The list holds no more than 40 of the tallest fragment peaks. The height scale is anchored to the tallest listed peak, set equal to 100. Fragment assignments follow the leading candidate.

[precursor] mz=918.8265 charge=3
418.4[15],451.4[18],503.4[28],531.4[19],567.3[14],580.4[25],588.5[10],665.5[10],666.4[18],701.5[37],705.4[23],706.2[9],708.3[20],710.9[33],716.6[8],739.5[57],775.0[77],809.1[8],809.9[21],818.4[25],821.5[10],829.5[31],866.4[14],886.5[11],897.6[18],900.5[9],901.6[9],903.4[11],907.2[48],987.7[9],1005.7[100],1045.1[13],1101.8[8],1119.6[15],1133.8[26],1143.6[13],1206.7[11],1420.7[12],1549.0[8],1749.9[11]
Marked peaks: 451.4 y1+, 580.4 y2+, 708.3 y3+, 821.5 y4+, 1005.7 y6+, 503.4 y6++, 1119.6 y7+, 1206.7 y8+, 418.4 b1+, 705.4 b4+, 1133.8 b8+, 567.3 b8++, 1420.7 b11+, 710.9 b11++, 739.5 b12++, 1549.0 b13+, 775.0 b13++, 1749.9 b15+, 987.7 y6-H2O+, 1101.8 y7-H2O+, 666.4 b10-H2O++, 809.1 b14-H2O++, 866.4 b15-H2O++, 1143.6 b20-H2O++, 818.4 b5+ or b14++, 706.2 b4+ iso1
Leading candidate: (tmtpro)-IEASLSEVSEAGASNPSLQEK(tmtpro), probability 99%
Modifications: a TMTpro tag on the N-terminus and a TMTpro tag on K21 | Elemental formula: C105[13C]14H198N26[15N]4O43 | Calculated monoisotopic mass: 2753.4580 Da | Mass error: -0.1 ppm | Bond coverage: 12 of 20 | Species: Homo sapiens | Measured neutral mass: 2753.458 Da

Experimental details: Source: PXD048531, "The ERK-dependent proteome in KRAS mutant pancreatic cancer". The sample under study is from Homo sapiens. The sample: material: cultured cells; health: pancreatic ductal adenocarcinoma (KRAS mutant); extract: total peptides (global proteome); multiplexed conditions: SCH772984 1 uM vs vehicle (DMSO), 1 h and 24 h; fraction: 15. Protease: trypsin. Instrument and fragmentation method: Orbitrap Fusion Lumos, CID. MS2 resolution: low (0.5 m/z tolerance).